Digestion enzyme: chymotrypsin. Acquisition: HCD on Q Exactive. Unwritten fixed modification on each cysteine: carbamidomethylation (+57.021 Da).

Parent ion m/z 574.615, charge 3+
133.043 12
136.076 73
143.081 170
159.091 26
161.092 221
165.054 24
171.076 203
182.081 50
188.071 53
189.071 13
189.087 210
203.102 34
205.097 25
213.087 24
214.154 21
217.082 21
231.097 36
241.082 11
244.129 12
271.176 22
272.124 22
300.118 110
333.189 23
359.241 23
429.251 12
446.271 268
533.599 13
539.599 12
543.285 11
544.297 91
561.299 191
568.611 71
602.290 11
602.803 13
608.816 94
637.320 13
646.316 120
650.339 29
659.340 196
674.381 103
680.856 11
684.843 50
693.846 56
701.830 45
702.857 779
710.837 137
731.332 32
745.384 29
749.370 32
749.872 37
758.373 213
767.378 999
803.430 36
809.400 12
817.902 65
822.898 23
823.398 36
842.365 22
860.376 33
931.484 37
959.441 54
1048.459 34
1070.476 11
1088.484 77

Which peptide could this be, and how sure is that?
STESTERQELDSARL - 0.99

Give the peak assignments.
- y3, 359.241
- y4, 446.271
- y5, 561.299
- y6, 674.381
- y7, 803.430
- y8, 931.484
- y9²⁺, 544.297
- y10²⁺, 608.816
- y11²⁺, 659.340
- y12²⁺, 702.857
- y13²⁺, 767.378
- y14²⁺, 817.902
- b2, 189.087
- b9, 1048.459
- y2-NH3, 271.176
- y5-H2O, 543.285
- y11-H2O²⁺, 650.339
- y12-H2O²⁺, 693.846
- y13-H2O²⁺, 758.373
- b2-H2O, 171.076
- b3-H2O, 300.118
- a2, 161.092
- precursor-H2O³⁺, 568.611
- internal TE-CO, 203.102
- internal TE-H2O, 213.087
- internal ES, 217.082
- internal TE, 231.097

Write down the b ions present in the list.
b2 and b9.